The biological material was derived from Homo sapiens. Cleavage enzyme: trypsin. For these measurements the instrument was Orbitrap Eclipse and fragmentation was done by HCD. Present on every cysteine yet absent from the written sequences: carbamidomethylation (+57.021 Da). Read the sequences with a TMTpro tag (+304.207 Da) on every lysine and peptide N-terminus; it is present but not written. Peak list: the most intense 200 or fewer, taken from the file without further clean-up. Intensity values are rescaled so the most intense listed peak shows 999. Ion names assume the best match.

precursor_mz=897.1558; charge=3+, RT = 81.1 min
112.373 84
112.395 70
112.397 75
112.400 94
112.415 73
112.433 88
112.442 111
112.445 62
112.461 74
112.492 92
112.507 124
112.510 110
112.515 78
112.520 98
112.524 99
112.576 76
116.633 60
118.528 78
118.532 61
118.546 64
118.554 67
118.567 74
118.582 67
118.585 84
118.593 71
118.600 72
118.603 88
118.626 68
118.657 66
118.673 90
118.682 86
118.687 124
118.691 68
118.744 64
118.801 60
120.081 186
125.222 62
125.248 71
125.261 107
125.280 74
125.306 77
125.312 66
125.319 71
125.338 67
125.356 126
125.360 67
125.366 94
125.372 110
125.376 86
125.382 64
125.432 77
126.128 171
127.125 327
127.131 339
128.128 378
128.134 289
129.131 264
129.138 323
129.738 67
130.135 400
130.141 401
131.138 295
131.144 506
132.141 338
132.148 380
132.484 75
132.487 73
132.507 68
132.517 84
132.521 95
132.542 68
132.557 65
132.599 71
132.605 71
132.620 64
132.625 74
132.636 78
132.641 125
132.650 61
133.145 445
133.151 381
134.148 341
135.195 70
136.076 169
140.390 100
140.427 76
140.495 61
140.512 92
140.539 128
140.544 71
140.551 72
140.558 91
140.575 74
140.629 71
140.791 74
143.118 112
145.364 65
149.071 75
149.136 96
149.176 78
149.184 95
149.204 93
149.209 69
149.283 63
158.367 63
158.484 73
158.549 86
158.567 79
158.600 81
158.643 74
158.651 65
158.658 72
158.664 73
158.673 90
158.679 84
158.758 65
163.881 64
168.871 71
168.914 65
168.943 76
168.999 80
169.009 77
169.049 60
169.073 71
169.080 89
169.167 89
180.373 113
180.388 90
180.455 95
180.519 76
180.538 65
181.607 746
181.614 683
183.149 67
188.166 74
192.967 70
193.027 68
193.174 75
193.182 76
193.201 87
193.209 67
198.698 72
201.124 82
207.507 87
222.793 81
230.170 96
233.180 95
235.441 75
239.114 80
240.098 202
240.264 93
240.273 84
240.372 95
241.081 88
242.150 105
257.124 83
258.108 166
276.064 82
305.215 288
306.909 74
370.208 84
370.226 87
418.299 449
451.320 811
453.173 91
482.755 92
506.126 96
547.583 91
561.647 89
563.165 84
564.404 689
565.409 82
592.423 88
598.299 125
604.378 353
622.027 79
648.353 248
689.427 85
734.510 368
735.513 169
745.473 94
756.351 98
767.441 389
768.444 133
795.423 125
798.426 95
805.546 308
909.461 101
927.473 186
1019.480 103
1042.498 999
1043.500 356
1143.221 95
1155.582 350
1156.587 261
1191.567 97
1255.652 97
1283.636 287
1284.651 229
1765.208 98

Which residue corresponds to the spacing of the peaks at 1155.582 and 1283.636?
Gap of 128.054 observed, consistent with residue mass 128.059 for glutamine (Q).

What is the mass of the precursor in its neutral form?
(m/z − 1.00728) × 3 = 2688.446 Da.

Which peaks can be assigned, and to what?
m/z 451.320: y1 +K
m/z 564.404: y2 +L
m/z 734.510: y4 +GI
m/z 805.546: y5 +A
m/z 418.299: b1 +L
m/z 604.378: b2 +W
m/z 767.441: b3 +Y
m/z 927.473: b4 +C
m/z 1042.498: b5 +D
m/z 1155.582: b6 +L
m/z 1283.636: b7 +Q
m/z 909.461: b4-18
m/z 1255.652: a7
m/z 242.150: int(GIA)
m/z 370.208: int(LQQ)
m/z 136.076: imm. Y
m/z 305.215: tag ion
m/z 126.128: reporter
m/z 127.125: reporter
m/z 127.131: reporter
m/z 128.128: reporter
m/z 128.134: reporter
m/z 129.131: reporter
m/z 129.138: reporter
m/z 130.135: reporter
m/z 130.141: reporter
m/z 131.138: reporter
m/z 131.144: reporter
m/z 132.141: reporter
m/z 132.148: reporter
m/z 133.145: reporter
m/z 133.151: reporter
m/z 134.148: reporter
m/z 565.409: y2 isotope
m/z 735.513: y4 isotope
m/z 768.444: b3 isotope
m/z 1043.500: b5 isotope
m/z 1156.587: b6 isotope
m/z 1284.651: b7 isotope

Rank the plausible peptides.
1. LWYCDLQQESSGIAGILK 99%